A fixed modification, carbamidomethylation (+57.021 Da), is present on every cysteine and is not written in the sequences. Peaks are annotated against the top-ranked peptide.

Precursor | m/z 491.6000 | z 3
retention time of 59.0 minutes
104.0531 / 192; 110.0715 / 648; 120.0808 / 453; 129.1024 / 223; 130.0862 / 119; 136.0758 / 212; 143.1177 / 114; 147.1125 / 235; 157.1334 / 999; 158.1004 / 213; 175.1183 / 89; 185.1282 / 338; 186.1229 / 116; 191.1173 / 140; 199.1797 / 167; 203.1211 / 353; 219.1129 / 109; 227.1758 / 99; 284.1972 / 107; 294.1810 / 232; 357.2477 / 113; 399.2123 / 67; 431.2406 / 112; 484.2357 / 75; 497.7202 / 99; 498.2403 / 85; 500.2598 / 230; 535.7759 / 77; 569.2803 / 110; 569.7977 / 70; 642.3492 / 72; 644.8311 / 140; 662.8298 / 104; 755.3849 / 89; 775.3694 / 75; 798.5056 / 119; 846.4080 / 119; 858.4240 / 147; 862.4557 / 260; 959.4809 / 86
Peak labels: 147.1125: y1 +K; 294.1810: y2 +F; 431.2406: y3 +H; 862.4557: y7; 500.2598: y8++ +H; 535.7759: y9++ +A; 644.8311: y11++ +AF; 185.1282: b2 +AL; 129.1024: y1-H2O; 130.0862: y1-NH3; 399.2123: b8-H2O++; 157.1334: a2; 191.1173: internal AF-CO; 219.1129: internal AF; 110.0715: immonium H; 120.0808: immonium F
ID: ALAFAHGFNIHFK
ID confidence: high, 99%
Chemical formula: C72H101N19O15
Explained intensity: 59%
Bond coverage: 7 of 12
Observed mass: 1471.778 Da
Order not fixed by the main ion series: A1-L2, A3-F4, G7-I10

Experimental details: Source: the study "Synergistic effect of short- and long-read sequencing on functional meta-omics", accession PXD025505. Sample conditions: organism: human gut metagenome; material: feces; clinical group: healthy; extract: protein fraction from sequential DNA/RNA/protein extraction, in-gel tryptic digest. Proteins were subjected to digestion with trypsin. MS used: Q Exactive HF.